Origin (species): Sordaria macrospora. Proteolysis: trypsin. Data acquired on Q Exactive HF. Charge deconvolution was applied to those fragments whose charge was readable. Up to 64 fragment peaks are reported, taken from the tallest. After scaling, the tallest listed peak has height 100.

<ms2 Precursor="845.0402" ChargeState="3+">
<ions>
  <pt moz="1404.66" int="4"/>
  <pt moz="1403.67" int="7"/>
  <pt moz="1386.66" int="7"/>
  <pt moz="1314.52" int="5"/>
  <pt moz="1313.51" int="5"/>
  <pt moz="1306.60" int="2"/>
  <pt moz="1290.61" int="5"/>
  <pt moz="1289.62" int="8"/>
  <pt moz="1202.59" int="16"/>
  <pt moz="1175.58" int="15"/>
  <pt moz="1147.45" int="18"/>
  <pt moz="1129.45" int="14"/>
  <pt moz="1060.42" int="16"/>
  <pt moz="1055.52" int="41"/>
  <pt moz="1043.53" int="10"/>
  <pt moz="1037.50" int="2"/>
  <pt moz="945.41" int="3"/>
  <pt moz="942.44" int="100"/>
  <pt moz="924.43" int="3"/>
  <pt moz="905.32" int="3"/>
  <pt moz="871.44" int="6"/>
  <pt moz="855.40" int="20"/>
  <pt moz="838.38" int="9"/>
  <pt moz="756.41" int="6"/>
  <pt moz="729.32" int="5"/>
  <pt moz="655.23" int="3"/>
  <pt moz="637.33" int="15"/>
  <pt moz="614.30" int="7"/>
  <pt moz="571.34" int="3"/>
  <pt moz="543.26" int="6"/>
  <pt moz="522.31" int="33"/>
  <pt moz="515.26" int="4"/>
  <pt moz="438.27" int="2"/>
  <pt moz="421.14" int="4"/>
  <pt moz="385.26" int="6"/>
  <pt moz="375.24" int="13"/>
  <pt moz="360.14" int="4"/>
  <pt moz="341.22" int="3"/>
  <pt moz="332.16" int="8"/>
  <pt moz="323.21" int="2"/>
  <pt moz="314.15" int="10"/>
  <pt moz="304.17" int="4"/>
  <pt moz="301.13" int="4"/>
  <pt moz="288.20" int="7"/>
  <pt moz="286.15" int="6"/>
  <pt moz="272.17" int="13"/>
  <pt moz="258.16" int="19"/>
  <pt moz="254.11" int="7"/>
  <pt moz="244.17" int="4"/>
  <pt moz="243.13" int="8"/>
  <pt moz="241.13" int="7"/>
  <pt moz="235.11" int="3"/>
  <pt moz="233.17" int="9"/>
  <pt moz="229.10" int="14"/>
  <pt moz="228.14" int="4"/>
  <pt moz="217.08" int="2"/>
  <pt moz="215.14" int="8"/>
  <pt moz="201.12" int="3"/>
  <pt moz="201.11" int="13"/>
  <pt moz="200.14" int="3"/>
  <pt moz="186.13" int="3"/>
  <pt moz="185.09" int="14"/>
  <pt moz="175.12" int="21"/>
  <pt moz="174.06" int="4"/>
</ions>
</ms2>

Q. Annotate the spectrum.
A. 942.44 y7, 1055.52 y8, 522.31 y4, 175.12 y1, 855.40 y6, 1147.45 b10, 1060.42 b9, 1202.59 y9, 637.33 y5, 1129.45 b10-H2O, 185.09 int(SP), 375.24 y3, 314.15 int(PSF-H2O), 838.38 y6-NH3, 1289.62 y10, 215.14 a2, 243.13 b2, 332.16 int(PSF), 614.30 b5, 288.20 y2, 1386.66 y11, 543.26 b4, 729.32 b6, 421.14 int(SW[Dioxidation]D), 301.13 int(YH), 515.26 a4, 201.12 int(LS), 924.43 y7-H2O, 235.11 int(SF), 945.41 b8, 1037.50 y8-H2O, 217.08 int(DT)

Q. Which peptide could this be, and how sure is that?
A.
  IEYHADDTDSPSFLSW[Dioxidation]DFSLR: 0.90

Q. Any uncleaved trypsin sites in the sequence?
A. Missed cleavages: none.

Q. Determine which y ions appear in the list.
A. y1, y2, y3, y4, y5, y6, y7, y8, y9, y10 and y11.

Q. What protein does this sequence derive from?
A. Biotin carboxylase (SMACR_09567, A0A8S8ZG96), residues 1112 to 1132.